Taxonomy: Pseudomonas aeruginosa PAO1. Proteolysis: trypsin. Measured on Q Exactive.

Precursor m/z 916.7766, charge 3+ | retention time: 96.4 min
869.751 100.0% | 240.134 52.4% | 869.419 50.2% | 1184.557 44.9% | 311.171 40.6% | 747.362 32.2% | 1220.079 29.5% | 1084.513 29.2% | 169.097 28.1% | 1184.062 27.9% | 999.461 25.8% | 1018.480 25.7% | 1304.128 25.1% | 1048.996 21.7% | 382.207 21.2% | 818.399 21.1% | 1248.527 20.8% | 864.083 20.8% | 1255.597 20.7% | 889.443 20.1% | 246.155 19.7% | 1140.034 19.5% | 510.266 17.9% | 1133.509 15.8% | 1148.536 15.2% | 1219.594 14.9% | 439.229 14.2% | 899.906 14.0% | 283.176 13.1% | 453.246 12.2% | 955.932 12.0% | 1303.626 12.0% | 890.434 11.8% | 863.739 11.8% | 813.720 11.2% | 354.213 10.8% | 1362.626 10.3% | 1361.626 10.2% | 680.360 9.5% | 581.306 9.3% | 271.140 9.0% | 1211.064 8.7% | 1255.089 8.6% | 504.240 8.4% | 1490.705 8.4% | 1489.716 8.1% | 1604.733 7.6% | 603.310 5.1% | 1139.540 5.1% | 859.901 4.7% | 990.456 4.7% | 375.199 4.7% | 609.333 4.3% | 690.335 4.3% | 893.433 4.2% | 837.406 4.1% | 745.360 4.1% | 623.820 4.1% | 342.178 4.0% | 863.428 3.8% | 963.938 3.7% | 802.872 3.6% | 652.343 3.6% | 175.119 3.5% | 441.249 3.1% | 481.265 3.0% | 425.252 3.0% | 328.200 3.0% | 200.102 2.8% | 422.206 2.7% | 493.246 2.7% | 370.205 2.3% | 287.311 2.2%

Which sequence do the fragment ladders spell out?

The precursor's neutral mass is 2747.308 Da, given m/z 916.7766 and charge 3+.

y ladder as read from the C-terminus, with water plus a proton (19.018) as the base:
y1 175.119: +156.101 = R
y2 246.155: +71.036 = A
y3 375.199: +129.044 = E
y4 504.240: +129.041 = E
y5 603.310: +99.070 = V
y6 690.335: +87.025 = S
y7 747.362: +57.027 = G
y8 818.399: +71.037 = A
y9 889.443: +71.044 = A
y10 1018.480: +129.037 = E
y11 1133.509: +115.029 = D
y12 1248.527: +115.018 = D
y13 1361.626: +113.099 = L/I
y14 1489.716: +128.090 = K
y15 1604.733: +115.017 = D
Remaining mass between the last y ion and MH+: 1143.58 = an unread stretch

b-ion ladder, read starting at the N-terminus, from a single proton (1.007):
b(n) 240.134: +239.127 = an unread stretch
b(n) 311.171: +71.037 = A
b(n) 382.207: +71.036 = A
b(n) 453.246: +71.039 = A
b(n) 581.306: +128.060 = Q
b(n) 652.343: +71.037 = A

Joining the ladders at b 652.343 and y 1604.733: 492.25 = an unread stretch

Reading, N- to C-terminus: [239.127]AAAQA[492.25]DKLDDEAAGSVEEAR (unresolved stretches are given as masses). L is written for L/I.

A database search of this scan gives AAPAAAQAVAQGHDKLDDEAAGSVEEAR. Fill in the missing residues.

The gap of 239.127 is AAP, calculated 239.127.
The gap of 492.25 is VAQGH, calculated 492.244.
Whole peptide: calculated 2747.311 Da, measured 2747.308.

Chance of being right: 0.99
Peak labels: 169.097 int AP; 175.119 y1; 200.102 int AQ; 240.134 b3; 246.155 y2; 271.140 int AAQ; 283.176 a4; 311.171 b4; 342.178 int AAAQ; 354.213 a5; 370.205 int AQAV; 375.199 y3; 382.207 b5; 425.252 a6; 439.229 int PAAAQ; 453.246 b6; 504.240 y4; 510.266 int PAAAQA; 581.306 b7; 603.310 y5; 652.343 b8; 690.335 y6; 745.360 y14++; 747.362 y7; 802.872 y15++; 818.399 y8; 869.419 y26+++; 869.751 y26+++ isotope; 889.443 y9; 899.906 y17++; 963.938 y18++; 990.456 y19-H2O++; 999.461 y19++; 1018.480 y10; 1048.996 y20++; 1084.513 y21++; 1133.509 y11; 1139.540 y22-H2O++; 1140.034 y22-NH3++; 1148.536 y22++; 1184.062 y23++; 1184.557 y23++ isotope; 1211.064 y24-NH3++; 1219.594 y24++; 1248.527 y12; 1255.089 y25++; 1255.597 y25++ isotope; 1303.626 y26++; 1304.128 y26++ isotope; 1361.626 y13; 1362.626 y13 isotope; 1489.716 y14; 1604.733 y15